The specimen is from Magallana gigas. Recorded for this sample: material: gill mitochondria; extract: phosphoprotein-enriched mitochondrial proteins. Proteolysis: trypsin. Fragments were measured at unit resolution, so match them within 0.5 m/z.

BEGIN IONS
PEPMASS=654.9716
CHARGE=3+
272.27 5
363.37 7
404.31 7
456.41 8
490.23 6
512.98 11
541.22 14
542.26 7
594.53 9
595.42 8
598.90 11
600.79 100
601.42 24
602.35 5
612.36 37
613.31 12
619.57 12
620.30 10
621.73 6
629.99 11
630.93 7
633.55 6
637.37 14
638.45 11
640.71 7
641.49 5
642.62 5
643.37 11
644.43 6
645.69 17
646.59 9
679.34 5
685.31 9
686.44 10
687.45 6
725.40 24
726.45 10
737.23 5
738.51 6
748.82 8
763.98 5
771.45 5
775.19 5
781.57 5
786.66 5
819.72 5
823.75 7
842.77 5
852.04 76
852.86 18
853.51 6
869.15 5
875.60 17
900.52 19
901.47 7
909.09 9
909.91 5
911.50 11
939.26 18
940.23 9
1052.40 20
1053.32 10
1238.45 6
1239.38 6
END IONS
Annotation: y4 at 404.31, y5 +H at 541.22, y6 +A at 612.36, y7 +L at 725.40, y7 2+ at 363.37, y8 +W at 911.50, y8 2+ at 456.41, y9 2+ +I at 512.98, y16 2+ at 852.04, y17 2+ +P at 900.52, y17 3+ at 600.79, b5 at 490.23, b7 +C(cam)S at 737.23, b9 +SD at 939.26, b10 +I at 1052.40, b11 +W at 1238.45, b17 2+ at 909.09, b14-H2O 2+ at 771.45, y6 M+1 at 613.31, y7 M+1 at 726.45, b9 M+1 at 940.23, b10 M+1 at 1053.32, b11 M+1 at 1239.38
Peptide: YPGGDC(cam)SSDIWLAHTGVK (confidence 99%)
PTMs: carbamidomethylation on C6; Chemical formula: C86H127N23O28S; Theoretical neutral mass: 1961.8942 Da; Backbone bonds with an ion: 11 of 17; Precursor neutral mass: 1961.893 Da